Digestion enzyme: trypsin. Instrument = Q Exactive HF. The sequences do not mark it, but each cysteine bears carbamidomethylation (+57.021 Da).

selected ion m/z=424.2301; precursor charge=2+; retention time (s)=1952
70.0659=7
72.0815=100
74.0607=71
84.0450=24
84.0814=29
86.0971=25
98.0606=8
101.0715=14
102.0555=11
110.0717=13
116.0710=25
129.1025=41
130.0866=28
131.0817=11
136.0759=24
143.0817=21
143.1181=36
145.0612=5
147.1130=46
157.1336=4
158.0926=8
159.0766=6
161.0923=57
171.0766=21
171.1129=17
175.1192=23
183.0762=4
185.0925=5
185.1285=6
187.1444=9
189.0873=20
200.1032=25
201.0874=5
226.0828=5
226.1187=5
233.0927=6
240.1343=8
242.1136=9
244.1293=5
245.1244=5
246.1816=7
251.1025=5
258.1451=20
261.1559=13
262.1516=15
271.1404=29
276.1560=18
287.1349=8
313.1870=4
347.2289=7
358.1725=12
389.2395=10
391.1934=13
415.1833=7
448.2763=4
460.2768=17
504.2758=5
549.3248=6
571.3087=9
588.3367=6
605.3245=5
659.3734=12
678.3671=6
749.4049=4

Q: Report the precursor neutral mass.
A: From (m/z − 1.00728) × 2 we get 846.446 Da.

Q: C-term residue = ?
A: Lysine, written K.

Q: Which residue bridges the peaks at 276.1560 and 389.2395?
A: The spacing of 113.0835 matches leucine or isoleucine (L/I), whose residue mass is 113.0841.

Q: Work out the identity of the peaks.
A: 147.1130 -> y1 +K, 276.1560 -> y2 +E, 389.2395 -> y3 +I, 460.2768 -> y4 +A, 588.3367 -> y5 +Q, 659.3734 -> y6 +A, 189.0873 -> b2 +TS, 129.1025 -> y1-H2O, 130.0866 -> y1-NH3, 258.1451 -> y2-H2O, 571.3087 -> y5-NH3, 171.0766 -> b2-H2O, 242.1136 -> b3-H2O, 74.0607 -> a1, 161.0923 -> a2, 271.1404 -> int AQA, 287.1349 -> int SAQ, 313.1870 -> int QAI, 358.1725 -> int SAQA, 84.0450 -> imm(E-H2O), 84.0814 -> imm(K-NH3), 86.0971 -> imm(L/I), 101.0715 -> imm(Q), 102.0555 -> imm(E)

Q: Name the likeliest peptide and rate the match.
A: TSAQAIEK
Confidence in the match: 99%